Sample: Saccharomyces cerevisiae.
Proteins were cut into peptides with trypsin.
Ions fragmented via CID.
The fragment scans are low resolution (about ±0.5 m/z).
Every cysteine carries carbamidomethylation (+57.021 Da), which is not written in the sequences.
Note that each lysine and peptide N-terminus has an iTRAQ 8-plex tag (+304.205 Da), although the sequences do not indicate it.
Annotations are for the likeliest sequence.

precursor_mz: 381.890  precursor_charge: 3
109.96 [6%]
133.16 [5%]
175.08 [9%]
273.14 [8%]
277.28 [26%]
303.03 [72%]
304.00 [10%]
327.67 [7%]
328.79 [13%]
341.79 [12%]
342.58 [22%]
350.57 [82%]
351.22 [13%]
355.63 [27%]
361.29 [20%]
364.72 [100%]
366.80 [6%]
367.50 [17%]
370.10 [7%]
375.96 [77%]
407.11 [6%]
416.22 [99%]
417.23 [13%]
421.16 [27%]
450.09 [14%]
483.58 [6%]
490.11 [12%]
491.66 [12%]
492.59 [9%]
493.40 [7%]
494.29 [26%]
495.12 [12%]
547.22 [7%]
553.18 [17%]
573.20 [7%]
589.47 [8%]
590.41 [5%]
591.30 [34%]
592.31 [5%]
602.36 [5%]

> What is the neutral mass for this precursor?
(m/z − 1.00728) × 3 = 1142.648 Da.

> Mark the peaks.
109.96 → H immonium
175.08 → y1
277.28 → y5^2
303.03 → y3
327.67 → y6^2
355.63 → b4-18^2
364.72 → b4^2
416.22 → y4
417.23 → y4+i
421.16 → b5^2
450.09 → b6^2
490.11 → b2
553.18 → y5
573.20 → b3-18
591.30 → b3
592.31 → b3+i

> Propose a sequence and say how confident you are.
* ANTHLGAR, 0.99

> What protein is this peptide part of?
Small ribosomal subunit protein uS2B (RPS0B, P46654), residues 20 to 27; it is shared, with other genes numbering 1.